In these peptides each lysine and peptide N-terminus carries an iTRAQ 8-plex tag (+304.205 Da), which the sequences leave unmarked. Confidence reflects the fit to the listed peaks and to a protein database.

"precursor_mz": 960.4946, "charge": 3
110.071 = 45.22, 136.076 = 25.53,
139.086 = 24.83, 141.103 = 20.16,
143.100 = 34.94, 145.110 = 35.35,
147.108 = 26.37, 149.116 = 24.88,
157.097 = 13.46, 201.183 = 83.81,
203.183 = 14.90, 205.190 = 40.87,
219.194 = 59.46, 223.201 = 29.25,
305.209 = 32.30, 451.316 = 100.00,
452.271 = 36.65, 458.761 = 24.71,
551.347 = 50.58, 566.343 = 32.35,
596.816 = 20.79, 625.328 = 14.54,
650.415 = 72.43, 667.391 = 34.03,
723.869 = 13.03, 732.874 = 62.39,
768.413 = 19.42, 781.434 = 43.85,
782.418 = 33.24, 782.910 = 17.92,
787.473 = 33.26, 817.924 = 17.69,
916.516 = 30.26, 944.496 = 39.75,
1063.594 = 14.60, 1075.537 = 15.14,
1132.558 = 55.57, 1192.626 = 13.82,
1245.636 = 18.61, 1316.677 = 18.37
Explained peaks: y1 451.32; y2 566.34; y3 667.39; y4 781.43; y5 944.50; y6 1075.54; y7 1132.56; y8 1245.64; y9 1316.68; b2 551.35; b3 650.42; b4 787.47; b5 916.52; b5++ 458.76; b7 1192.63; b7++ 596.82; b8++ 625.33; b11++ 732.87; b13++ 817.92; b11-H2O++ 723.87; internal-GV 157.10; imm. H 110.07; imm. Y 136.08; intact tag 305.21
Peptide matches:
1. FVVHEFEGTGGVALGMYNTDK [99%]
Modified residues: only the fixed ones; Calculated monoisotopic mass: 2878.4785 Da; Precursor error: -5.7 ppm; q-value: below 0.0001; Source protein: Isocitrate dehydrogenase [NADP] (A0A3Q1FSA6); Location: 228-248; Species: Acanthochromis polyacanthus; Stretches of unproven order: F1-V2, F6-E7, T9-G11

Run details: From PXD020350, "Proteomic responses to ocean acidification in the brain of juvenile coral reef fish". Derived from Acanthochromis polyacanthus. Sample details: material: whole brain; time: juvenile, 5 weeks old; extract: protein, tryptic peptides, SCX fractionated; mixed channels: control and elevated CO2 (short-term, long-term, inter-generational) for sensitive and tolerant parental phenotypes. The protease here was trypsin. Which instrument? Q Exactive HF.